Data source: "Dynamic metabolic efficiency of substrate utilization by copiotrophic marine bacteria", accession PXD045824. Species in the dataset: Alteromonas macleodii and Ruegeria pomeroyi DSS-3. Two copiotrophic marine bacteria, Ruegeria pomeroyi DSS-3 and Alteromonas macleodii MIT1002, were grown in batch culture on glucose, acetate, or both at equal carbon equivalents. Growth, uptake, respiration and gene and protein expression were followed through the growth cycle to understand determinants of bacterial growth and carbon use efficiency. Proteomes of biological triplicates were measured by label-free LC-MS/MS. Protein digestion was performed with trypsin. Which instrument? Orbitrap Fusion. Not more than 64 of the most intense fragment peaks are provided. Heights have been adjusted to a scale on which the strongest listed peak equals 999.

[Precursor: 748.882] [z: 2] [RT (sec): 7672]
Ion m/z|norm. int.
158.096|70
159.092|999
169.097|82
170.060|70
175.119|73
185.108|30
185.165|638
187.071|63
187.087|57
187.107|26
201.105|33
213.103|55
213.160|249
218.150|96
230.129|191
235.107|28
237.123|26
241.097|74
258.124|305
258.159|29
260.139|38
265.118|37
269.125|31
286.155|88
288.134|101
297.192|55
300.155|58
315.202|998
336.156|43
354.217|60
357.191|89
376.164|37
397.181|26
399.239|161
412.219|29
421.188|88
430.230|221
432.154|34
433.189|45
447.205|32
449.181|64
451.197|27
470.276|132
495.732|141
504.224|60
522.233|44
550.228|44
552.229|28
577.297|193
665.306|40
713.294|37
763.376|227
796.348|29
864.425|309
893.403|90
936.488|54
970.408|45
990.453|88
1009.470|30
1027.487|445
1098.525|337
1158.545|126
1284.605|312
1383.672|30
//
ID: IVWAYTWFDPAK
Reliability: 99%
Mods: none
Theoretical neutral mass: 1495.7500 Da
Cleavages seen: 10 of 11
Source protein: Bmp family protein (SPO0648, Q5LVQ2)
Residues: 184-195
Taxon: Ruegeria pomeroyi
Order not shown by the fragments: A11-K12
Fragment matches: imm. W = 159.092, y3 = 315.202, a2 = 185.165, y8 = 1027.487, y9 = 1098.525, y10 = 1284.605, y7 = 864.425, internal WA = 258.124, b2 = 213.160, y6 = 763.376, y4 = 430.230, y5 = 577.297, internal WA-CO = 230.129, b3 = 399.239, b4 = 470.276, internal TW = 288.134, y2 = 218.150, internal VWA = 357.191, internal VW = 286.155, internal PA = 169.097, internal WFD = 449.181, y3-H2O = 297.192, internal YTW-H2O = 433.189, internal WAYT = 522.233, internal TWFD = 550.228, internal AYT = 336.156, internal TW-CO = 260.139, internal YT = 265.118, y8-H2O = 1009.470, y11 = 1383.672, y4-H2O = 412.219, internal VW-CO = 258.159, internal AY = 235.107, internal YTW = 451.197, internal YT-CO = 237.123
Looks chimeric with: GELFGPGNAQLPAPPMLMMDR (3+), giving y1 = 175.119, b2 = 187.071, b3 = 300.155, y3 = 421.188, y4 = 552.229, y5 = 665.306, y6 = 796.348, y7 = 893.403, y8 = 990.453, y10 = 1158.545